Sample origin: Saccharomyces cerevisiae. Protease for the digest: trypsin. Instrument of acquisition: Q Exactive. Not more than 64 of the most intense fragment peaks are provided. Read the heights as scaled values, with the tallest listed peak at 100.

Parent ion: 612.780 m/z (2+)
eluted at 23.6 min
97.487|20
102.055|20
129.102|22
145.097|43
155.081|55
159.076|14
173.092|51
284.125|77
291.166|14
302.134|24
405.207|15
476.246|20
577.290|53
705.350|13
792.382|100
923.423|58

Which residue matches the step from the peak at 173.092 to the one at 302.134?
They sit 129.042 apart, and that matches glutamate (E) (residue mass 129.043).

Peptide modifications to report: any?
No, none.

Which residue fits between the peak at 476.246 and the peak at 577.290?
A gap of 101.044 fits threonine (T), residue mass 101.048.

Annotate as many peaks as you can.
y3 +SGK 291.17, y4 +N 405.21, y5 +A 476.25, y6 +T 577.29, y7 +Q 705.35, y8 +S 792.38, y9 +M 923.42, b2 +AT 173.09, b3 +E 302.13, y1-H2O 129.10, b2-H2O 155.08, b3-H2O 284.13, a2 145.10, Imm-E 102.06

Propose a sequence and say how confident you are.
ATEMSQTANSGK (secure, 99%)

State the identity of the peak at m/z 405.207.
m/z: 405.207 | Ion: y4 | Description: the last 4 residues (NSGK), charge 1+

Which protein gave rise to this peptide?
Oligomycin resistance ATP-dependent permease YOR1 (YOR1, P53049), residues 847 to 858.

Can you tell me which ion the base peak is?
It is y8 at m/z 792.382: the last 8 residues (SQTANSGK), charge 1+.